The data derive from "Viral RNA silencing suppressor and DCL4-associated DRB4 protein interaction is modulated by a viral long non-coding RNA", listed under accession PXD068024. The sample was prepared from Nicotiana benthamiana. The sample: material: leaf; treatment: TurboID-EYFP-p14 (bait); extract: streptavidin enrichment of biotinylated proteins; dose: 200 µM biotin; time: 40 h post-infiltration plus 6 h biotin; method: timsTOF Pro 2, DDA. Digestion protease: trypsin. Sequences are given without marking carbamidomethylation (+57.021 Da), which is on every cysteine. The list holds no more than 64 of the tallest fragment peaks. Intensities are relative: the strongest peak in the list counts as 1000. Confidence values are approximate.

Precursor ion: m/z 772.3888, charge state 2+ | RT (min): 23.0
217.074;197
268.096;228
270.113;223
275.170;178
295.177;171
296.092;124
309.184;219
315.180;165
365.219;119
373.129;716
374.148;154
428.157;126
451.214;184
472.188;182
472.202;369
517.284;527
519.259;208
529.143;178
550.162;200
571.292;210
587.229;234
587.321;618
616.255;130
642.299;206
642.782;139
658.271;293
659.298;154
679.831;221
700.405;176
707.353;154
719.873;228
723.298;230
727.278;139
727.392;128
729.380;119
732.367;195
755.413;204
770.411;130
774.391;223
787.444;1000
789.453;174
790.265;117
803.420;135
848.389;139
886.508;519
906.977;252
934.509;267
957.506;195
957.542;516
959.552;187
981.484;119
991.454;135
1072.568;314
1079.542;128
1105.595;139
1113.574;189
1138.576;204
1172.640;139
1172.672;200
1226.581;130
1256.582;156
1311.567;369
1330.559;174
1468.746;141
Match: DEQVDAVSLANQVR - 99%
Calculated mass: 1542.7638 Da
Precursor mass error: -0.5 ppm
Bonds covered: 7 of 13
Neutral mass: 1542.763 Da
Order not shown by the fragments: D1-Q3, A10-R14
Marked peaks:
787.44	y(7)
373.13	b(3)
587.32	y(5)
886.51	y(8)
957.54	y(9)
472.20	b(4)
1072.57	y(10)
658.27	b(6)
587.23	b(5)
700.41	y(6)
770.41	y(7)-NH3